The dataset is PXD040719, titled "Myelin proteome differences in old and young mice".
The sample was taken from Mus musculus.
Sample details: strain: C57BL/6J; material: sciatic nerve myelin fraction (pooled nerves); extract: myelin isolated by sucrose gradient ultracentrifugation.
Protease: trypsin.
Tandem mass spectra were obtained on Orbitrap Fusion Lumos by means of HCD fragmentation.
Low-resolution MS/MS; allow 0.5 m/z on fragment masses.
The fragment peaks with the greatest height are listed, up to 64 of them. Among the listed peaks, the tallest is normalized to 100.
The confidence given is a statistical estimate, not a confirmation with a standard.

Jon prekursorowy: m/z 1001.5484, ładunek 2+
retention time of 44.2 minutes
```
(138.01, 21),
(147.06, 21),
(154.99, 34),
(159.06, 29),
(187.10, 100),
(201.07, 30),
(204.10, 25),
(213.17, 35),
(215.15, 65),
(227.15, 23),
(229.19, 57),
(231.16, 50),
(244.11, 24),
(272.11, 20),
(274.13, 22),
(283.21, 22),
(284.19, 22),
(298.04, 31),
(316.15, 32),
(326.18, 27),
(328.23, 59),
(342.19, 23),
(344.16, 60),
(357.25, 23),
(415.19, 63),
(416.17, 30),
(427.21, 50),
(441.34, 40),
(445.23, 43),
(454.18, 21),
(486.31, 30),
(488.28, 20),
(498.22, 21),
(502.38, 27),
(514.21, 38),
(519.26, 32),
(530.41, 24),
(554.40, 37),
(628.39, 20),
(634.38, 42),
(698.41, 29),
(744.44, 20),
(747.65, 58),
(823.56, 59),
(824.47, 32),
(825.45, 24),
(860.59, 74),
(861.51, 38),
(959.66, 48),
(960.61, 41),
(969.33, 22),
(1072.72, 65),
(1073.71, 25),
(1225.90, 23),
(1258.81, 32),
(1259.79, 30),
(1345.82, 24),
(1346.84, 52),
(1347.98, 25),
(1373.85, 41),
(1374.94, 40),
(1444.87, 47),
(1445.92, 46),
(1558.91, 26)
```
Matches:
#1 TITELADWLVLIDQMLK 99%
Modifications: none
Molecular formula: C92H152N20O27S
Monoisotopic mass: 2001.0857 Da
Protein: Utrophin (Utrn, E9Q6R7)
Location: 2232-2248
Precursor neutral mass: 2001.082 Da
Order not shown by the fragments: T1-I2, Q14-L16
Peaks accounted for:
* 147.06 = y1
* 159.06 = imm. W
* 187.10 = a2
* 215.15 = b2
* 316.15 = b3
* 427.21 = b4-H2O
* 445.23 = b4
* 502.38 = y4-NH3
* 519.26 = y4
* 530.41 = a5
* 634.38 = y5
* 744.44 = b7
* 747.65 = y6
* 860.59 = y7
* 861.51 = y7+i
* 959.66 = y8
* 1072.72 = y9
* 1073.71 = y9+i
* 1258.81 = y10
* 1259.79 = y10+i
* 1373.85 = y11
* 1374.94 = y11+i
* 1444.87 = y12
* 1445.92 = y12+i